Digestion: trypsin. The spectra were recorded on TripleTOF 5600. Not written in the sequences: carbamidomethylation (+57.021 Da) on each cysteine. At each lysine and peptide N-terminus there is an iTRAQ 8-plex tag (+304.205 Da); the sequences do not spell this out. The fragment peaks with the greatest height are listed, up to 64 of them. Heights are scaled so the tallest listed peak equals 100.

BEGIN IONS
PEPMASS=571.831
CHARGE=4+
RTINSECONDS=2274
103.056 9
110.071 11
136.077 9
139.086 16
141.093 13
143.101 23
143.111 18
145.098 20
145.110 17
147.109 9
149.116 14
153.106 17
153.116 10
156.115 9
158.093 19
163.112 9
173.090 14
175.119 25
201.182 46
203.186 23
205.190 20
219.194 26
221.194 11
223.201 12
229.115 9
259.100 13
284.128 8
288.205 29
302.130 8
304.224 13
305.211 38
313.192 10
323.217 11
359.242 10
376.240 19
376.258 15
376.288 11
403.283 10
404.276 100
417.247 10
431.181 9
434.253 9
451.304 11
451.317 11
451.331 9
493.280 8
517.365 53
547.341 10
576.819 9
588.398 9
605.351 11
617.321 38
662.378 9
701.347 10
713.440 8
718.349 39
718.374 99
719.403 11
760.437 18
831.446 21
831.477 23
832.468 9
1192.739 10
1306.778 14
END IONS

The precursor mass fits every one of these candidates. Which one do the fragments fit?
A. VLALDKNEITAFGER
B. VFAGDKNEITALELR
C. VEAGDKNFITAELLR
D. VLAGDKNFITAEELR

Best fit: D

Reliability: 99%
Marked peaks:
y1-NH3	158.093
int. TA	173.090
y1	175.119
y2	288.205
int. TAE	302.130
intact tag	305.211
a1	376.288
b1	404.276
y3	417.247
b2	517.365
b3	588.398
int. GDK	605.351
y5	617.321
y6-NH3	701.347
y6	718.374
b5	760.437
y7	831.446
b6	1192.739
b7	1306.778